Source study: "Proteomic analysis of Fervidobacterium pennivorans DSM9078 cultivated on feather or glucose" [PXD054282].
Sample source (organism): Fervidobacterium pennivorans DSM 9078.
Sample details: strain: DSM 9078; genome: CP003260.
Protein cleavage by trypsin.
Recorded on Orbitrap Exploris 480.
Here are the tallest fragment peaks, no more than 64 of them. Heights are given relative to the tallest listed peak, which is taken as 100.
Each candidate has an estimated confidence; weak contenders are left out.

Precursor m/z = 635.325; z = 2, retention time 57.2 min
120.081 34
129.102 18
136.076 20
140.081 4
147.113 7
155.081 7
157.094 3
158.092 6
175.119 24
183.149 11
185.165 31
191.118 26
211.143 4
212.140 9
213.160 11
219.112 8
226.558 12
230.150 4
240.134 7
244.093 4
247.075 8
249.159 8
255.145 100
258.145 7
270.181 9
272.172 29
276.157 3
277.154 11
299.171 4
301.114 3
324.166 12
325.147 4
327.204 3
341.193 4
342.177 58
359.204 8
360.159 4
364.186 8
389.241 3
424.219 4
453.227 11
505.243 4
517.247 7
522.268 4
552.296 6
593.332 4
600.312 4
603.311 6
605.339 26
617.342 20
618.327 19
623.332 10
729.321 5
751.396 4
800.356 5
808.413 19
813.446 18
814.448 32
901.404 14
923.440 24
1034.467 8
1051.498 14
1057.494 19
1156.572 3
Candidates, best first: {"IVGVTAW(+3.99)DNYK": "75%", "something unlisted": "25%"}
Peaks accounted for: 129.102 = y1-18; 136.076 = imm Y; 147.113 = y1; 185.165 = a2; 213.160 = b2; 270.181 = b3; 424.219 = y3; 729.321 = y5; 800.356 = y6; 901.404 = y7; 1057.494 = y9; 1156.572 = y10